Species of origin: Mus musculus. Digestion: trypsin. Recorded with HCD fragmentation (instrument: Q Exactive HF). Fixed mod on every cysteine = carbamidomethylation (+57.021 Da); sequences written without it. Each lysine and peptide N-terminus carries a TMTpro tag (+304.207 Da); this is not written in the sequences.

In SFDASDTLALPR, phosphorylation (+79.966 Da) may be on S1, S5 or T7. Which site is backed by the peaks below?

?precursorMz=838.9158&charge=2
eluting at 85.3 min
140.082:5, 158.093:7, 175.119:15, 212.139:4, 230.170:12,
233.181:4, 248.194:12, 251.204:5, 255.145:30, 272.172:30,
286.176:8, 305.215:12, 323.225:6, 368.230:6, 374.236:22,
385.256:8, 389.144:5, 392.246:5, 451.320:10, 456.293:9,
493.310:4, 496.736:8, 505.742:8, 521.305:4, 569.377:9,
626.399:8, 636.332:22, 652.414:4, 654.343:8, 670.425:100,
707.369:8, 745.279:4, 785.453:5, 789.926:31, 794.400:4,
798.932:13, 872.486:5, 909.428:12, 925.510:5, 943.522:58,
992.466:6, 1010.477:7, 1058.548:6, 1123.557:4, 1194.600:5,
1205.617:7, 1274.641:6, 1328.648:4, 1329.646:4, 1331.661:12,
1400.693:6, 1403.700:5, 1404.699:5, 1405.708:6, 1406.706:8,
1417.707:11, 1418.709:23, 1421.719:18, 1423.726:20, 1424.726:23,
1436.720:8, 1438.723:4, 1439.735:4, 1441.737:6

The modification is placed on S1, which gives S[Phospho]FDASDTLALPR. y_9 at 943.522, y_10 at 1058.548 and y_11 at 1205.617: consistent with S1, not with S5. The ion evidence from y_6 at 670.425, y_9 at 943.522 and y_11 at 1205.617 matches a modified S1 and not a modification on T7.

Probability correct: 0.99
Fragment matches:
158.093	y_1-NH3
175.119	y_1
255.145	y_2-NH3
272.172	y_2
286.176	internal TLA
305.215	intact tag
368.230	y_3-NH3
385.256	y_3
456.293	y_4
521.305	b_2-H3PO4
569.377	y_5
636.332	b_3-H3PO4
652.414	y_6-H2O
670.425	y_6
707.369	b_4-H3PO4
785.453	y_7
789.926	precursor-H3PO4 2+
794.400	b_5-H3PO4
872.486	y_8
909.428	b_6-H3PO4
925.510	y_9-H2O
943.522	y_9
1010.477	b_7-H3PO4
1058.548	y_10
1123.557	b_8-H3PO4
1194.600	b_9-H3PO4
1205.617	y_11